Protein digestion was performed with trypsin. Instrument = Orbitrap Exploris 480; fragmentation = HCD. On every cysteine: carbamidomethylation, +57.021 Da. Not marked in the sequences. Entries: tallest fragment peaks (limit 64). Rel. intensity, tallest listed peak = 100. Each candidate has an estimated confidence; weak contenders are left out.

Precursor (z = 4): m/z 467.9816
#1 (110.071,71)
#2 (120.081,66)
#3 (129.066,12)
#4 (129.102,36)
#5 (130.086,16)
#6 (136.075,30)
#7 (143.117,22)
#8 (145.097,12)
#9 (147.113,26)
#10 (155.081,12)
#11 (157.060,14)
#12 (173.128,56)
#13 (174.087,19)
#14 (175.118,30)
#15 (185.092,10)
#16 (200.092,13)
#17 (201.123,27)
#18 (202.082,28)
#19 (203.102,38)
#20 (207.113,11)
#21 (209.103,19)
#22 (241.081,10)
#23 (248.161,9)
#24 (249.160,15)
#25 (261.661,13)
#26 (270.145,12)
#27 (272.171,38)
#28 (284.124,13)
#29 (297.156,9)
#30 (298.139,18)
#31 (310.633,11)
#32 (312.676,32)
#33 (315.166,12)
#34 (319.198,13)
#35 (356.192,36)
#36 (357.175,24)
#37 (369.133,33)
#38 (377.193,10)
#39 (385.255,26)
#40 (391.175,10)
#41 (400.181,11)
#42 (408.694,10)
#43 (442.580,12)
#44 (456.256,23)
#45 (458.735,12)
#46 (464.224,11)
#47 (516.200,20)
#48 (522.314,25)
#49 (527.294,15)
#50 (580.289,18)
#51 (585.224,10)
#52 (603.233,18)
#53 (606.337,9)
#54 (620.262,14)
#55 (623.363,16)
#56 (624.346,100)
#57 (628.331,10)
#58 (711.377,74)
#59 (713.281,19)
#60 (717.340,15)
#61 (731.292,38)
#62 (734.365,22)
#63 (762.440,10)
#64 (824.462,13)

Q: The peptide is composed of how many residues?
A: Residue count: 17.

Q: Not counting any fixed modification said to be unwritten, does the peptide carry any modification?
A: None.

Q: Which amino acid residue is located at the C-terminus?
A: That is lysine (K).

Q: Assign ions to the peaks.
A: 147.113: y1 +K, 248.161: y2 +T, 319.198: y3 +A, 456.256: y4 +H, 527.294: y5 +A, 624.346: y6 +P, 312.676: y6++, 711.377: y7 +S, 356.192: y7++, 824.462: y8 +L, 369.133: b3 +ACH, 516.200: b4 +F, 603.233: b5 +S, 731.292: b6 +Q, 129.102: y1-H2O, 130.086: y1-NH3, 606.337: y6-H2O, 585.224: b5-H2O, 713.281: b6-H2O, 173.128: int(SL-CO), 174.087: int(NS-CO), 185.092: int(SP), 201.123: int(SL), 202.082: int(NS), 209.103: int(AH), 297.156: int(INS-H2O), 315.166: int(INS), 377.193: int(PAHA), 110.071: imm(H), 120.081: imm(F)

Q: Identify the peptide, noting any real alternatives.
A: ACHFSQINSLSPAHATK
Confidence: 99%
Other candidates: none in contention

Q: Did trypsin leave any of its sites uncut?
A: None present.

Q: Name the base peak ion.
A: Peak m/z 624.346 -> y6: the last 6 residues (PAHATK), charge 1+.

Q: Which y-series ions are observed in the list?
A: y1, y2, y3, y4, y5, y6, y7 and y8.